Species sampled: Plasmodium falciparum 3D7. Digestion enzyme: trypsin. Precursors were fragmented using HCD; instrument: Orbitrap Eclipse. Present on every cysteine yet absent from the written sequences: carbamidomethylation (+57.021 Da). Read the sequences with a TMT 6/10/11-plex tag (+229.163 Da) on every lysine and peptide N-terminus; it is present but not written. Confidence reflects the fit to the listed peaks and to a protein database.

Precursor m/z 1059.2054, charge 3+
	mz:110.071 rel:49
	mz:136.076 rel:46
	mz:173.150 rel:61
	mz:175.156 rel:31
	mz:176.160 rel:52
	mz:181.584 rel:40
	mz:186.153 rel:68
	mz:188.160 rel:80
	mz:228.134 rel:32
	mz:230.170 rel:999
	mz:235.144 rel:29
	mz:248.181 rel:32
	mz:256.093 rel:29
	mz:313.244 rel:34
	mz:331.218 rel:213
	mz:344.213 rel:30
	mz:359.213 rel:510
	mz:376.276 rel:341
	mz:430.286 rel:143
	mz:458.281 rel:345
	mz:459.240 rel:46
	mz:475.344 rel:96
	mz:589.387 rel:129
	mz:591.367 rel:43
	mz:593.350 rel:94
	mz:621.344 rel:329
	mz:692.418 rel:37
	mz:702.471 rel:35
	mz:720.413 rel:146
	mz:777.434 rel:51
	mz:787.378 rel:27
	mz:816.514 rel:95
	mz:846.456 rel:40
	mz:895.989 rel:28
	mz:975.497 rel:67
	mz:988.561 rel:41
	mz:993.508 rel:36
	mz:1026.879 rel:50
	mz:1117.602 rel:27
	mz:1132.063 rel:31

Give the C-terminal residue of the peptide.
Lysine (K).

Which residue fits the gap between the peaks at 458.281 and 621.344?
Gap of 163.063 observed, consistent with residue mass 163.063 for tyrosine (Y).

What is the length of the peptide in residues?
22 residues in total.

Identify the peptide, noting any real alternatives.
EVYVGS(ph)EIAEGEKEEGDNINVK (prob. 99%)

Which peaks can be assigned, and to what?
136.08: imm. Y; 228.13: internal-NI; 230.17: whole tag; 331.22: a1; 359.21: b1; 376.28: y1; 430.29: a2; 458.28: b2; 475.34: y2; 589.39: y3; 593.35: a3; 621.34: b3; 692.42: a4; 702.47: y4; 720.41: b4; 777.43: b5; 816.51: y5; 846.46: b6-H3PO4; 975.50: b7-H3PO4; 988.56: y7; 1117.60: y8